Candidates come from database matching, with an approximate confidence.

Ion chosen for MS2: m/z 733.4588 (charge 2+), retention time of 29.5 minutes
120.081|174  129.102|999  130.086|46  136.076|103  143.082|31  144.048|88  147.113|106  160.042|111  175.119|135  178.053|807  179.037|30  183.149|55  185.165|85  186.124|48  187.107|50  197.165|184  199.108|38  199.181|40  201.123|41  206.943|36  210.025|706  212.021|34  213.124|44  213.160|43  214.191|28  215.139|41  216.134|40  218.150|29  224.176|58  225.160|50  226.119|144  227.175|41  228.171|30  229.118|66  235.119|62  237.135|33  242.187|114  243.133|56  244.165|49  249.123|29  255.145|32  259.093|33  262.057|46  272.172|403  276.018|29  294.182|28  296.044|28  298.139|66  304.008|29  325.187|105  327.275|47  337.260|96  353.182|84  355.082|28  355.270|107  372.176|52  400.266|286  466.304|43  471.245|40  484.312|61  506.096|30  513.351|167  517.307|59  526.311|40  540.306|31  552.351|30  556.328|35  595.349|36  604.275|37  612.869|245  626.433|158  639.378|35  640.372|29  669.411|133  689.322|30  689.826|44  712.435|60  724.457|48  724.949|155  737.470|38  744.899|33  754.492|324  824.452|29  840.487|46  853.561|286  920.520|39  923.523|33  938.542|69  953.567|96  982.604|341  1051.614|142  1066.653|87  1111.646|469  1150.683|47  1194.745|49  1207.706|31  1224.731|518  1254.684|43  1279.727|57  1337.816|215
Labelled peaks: 175.119 (y1), 272.172 (y2), 400.266 (y3), 513.351 (y4), 626.433 (y5), 754.492 (y6), 853.561 (y7), 982.604 (y8), 1111.646 (y9), 556.328 (y9++), 1224.731 (y10), 612.869 (y10++), 1337.816 (y11), 669.411 (y11++), 242.187 (b2), 355.270 (b3), 484.312 (b4), 840.487 (b7), 953.567 (b8), 1066.653 (b9), 1194.745 (b10), 255.145 (y2-NH3), 737.470 (y6-NH3), 1207.706 (y10-NH3), 224.176 (b2-H2O), 225.160 (b2-NH3), 337.260 (b3-H2O), 466.304 (b4-H2O), 595.349 (b5-H2O), 214.191 (a2), 327.275 (a3), 724.457 (p-H2O++), 724.949 (p-NH3++), 199.181 (int LL-CO), 201.123 (int EV-CO), 215.139 (int LE-CO), 227.175 (int LL), 229.118 (int EV), 243.133 (int LE), 259.093 (int EE), 372.176 (int LEE), 471.245 (int LEEV)
Call: KLLEEVQLLKPR
Estimated confidence: 0.99
Modifications: none
Molecular formula: C67H120N18O18
Theoretical neutral mass: 1464.9028 Da
Matched intensity: 49%
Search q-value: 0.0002
Species: Homo sapiens
Neutral mass: 1464.903 Da

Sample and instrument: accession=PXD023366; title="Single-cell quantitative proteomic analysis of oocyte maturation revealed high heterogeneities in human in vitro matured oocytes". Species of origin: Homo sapiens. Experimental condition: material: oocyte (single cell); time: metaphase II; treatment: in vivo maturation. Enzymatic digestion was performed using trypsin. Fragmentation by HCD; spectra measured on Q Exactive HF.